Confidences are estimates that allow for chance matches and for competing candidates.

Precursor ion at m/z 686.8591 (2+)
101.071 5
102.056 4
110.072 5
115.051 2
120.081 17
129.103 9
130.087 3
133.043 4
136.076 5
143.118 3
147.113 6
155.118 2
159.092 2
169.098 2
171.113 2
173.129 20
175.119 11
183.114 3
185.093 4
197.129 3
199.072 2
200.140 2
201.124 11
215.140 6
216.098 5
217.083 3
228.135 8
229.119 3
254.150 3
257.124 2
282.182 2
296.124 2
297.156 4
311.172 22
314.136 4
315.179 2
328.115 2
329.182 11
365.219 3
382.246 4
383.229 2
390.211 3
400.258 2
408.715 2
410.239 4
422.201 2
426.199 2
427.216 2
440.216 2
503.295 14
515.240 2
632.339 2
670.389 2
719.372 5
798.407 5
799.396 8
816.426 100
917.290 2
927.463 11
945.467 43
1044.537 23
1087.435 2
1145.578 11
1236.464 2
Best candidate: unknown

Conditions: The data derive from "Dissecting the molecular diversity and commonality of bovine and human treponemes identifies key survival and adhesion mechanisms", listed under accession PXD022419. The sample: material: cell pellet. Proteins were digested with trypsin. Data acquired on Q Exactive.